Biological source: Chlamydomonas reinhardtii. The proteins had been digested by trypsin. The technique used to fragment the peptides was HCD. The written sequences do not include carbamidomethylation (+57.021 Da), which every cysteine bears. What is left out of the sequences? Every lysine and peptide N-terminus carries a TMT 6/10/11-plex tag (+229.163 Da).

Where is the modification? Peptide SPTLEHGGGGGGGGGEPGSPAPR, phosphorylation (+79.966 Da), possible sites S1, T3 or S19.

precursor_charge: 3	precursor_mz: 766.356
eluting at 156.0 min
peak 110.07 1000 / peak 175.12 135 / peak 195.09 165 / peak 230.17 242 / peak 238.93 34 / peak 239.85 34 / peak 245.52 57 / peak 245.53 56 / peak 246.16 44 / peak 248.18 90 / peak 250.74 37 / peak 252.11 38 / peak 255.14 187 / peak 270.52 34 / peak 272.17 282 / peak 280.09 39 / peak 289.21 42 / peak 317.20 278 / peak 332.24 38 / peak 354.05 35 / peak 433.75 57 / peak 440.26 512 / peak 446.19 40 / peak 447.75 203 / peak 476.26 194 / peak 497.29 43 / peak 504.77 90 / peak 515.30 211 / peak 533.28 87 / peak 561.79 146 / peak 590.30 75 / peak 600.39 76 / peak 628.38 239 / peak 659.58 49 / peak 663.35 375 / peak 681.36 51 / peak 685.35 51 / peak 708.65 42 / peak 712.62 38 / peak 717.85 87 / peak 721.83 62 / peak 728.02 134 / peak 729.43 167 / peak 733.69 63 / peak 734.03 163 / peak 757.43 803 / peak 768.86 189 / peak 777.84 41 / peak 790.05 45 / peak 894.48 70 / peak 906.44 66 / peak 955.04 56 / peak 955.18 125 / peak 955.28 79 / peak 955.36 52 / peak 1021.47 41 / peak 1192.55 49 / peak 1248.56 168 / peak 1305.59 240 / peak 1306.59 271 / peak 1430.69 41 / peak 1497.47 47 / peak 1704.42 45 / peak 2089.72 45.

For b3 at 515.30, b4 at 628.38 and b5 at 757.43, S19 gives a match and placement on T3 gives none. S19 fits b1 at 317.20, b4 at 628.38 and b5 at 757.43; the alternative, S1, fails to. Site = S19; peptide = SPTLEHGGGGGGGGGEPGS[Phospho]PAPR.

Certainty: very high
Peak identities:
  175.12 y1
  272.17 y2
  440.26 y4
  317.20 b1
  515.30 b3
  628.38 b4
  757.43 b5
  894.48 b6
  447.75 b6²⁺
  476.26 b7²⁺
  504.77 b8²⁺
  533.28 b9²⁺
  561.79 b10²⁺
  590.30 b11²⁺
  768.86 b16²⁺
  255.14 y2-NH3
  663.35 y7-H3PO4
  906.44 y10-H3PO4
  1248.56 y16-H3PO4
  1305.59 y17-H3PO4
  721.83 y18-H3PO4²⁺
  497.29 b3-H2O
  289.21 a1
  600.39 a4
  729.43 a5
  733.69 prec-H3PO4³⁺
  195.09 int HG
  252.11 int HGG
  110.07 H immonium
  230.17 cleaved tag
  734.03 prec-H3PO4³⁺+i
  1306.59 y17-H3PO4+i